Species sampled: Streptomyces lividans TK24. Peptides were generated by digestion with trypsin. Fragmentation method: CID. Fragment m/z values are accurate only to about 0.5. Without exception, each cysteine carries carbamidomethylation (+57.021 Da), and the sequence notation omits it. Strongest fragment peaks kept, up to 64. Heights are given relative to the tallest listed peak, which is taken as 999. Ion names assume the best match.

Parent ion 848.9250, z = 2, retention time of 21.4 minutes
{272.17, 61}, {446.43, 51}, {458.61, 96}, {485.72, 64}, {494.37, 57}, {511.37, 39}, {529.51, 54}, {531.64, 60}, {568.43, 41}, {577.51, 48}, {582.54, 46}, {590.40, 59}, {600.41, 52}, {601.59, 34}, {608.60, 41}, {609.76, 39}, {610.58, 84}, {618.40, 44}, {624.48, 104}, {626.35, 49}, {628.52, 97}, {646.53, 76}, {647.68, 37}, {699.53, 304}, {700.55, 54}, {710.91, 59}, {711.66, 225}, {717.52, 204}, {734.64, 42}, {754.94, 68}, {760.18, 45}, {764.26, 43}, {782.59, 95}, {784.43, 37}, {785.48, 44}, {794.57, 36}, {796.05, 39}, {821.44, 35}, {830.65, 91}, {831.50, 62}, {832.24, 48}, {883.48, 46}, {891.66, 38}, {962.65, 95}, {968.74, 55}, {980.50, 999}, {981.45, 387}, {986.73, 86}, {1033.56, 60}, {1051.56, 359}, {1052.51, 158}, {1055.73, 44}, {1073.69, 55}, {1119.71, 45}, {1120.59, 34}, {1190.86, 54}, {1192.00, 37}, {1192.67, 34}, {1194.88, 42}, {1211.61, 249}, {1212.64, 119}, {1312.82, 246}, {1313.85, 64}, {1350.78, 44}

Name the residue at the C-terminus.
Alanine [A].

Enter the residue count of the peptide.
18 residues in total.

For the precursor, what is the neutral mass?
1695.835 Da, from (m/z − 1.00728) × 2.

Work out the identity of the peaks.
272.17 -> b3, 458.61 -> a5, 618.40 -> a6, 624.48 -> y7, 628.52 -> b6-H2O, 646.53 -> b6, 647.68 -> b6 M+1, 699.53 -> b7-H2O, 700.55 -> b7-H2O M+1, 711.66 -> y8, 717.52 -> b7, 782.59 -> y9, 883.48 -> y10, 962.65 -> y11-H2O, 968.74 -> b10-H2O, 980.50 -> y11, 981.45 -> y11 M+1, 986.73 -> b10, 1051.56 -> y12, 1052.51 -> y12 M+1, 1055.73 -> b11-H2O, 1073.69 -> b11, 1211.61 -> y13, 1212.64 -> y13 M+1, 1312.82 -> y14, 1313.85 -> y14 M+1, 1350.78 -> b14-H2O

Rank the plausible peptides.
1. AVTLTCAPTASGTHPAAA (confidence 99%)

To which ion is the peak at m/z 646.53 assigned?
mz=646.53; ion=b6; description=the first 6 residues (AVTLTC), charge 1+

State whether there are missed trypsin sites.
Missed sites: 0.